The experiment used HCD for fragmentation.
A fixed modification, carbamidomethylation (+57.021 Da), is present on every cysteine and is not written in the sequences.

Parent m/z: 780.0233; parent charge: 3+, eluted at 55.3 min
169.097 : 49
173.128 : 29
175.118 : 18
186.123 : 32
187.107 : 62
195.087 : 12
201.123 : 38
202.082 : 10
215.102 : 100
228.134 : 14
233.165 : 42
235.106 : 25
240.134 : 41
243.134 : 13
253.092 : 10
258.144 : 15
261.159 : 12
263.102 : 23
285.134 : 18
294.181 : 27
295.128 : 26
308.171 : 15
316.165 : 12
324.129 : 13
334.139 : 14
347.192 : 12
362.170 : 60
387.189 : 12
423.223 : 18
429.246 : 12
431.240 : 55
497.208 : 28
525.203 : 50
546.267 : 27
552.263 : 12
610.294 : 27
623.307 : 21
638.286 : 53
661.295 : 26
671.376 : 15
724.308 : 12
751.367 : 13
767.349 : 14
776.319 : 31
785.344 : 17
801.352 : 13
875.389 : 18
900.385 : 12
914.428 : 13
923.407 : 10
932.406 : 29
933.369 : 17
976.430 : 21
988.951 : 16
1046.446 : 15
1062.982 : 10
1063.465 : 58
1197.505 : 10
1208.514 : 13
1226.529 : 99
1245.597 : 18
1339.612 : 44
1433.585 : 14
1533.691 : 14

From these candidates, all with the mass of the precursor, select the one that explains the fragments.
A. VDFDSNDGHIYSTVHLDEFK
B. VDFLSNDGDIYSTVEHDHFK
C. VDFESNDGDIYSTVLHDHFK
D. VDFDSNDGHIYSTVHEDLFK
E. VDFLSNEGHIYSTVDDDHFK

The peptide is VDFLSNEGHIYSTVDDDHFK (E).

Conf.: 0.99
Peak assignments: b2 215.102, y10 1226.529, a2 187.107, b3 362.170, y9 1063.465, y3 431.240, y11 1339.612, internal-FL-CO 233.165, internal-LS 201.123, y6 776.319, y16^2 932.406, internal-LS-CO 173.128, y4 546.267, y2 294.181, y5 661.295, internal-DF-CO 235.106, internal-DF 263.102, y8 976.430, y7 875.389, internal-HF 285.134, y17^2 988.951, y9-NH3 1046.446, internal-GHI 308.171, y13 1533.691, y13^2 767.349, y10-H2O 1208.514, internal-EGH 324.129, internal-FL 261.159, internal-GH 195.087, y16-H2O^2 923.407, internal-DH 253.092, internal-SN 202.082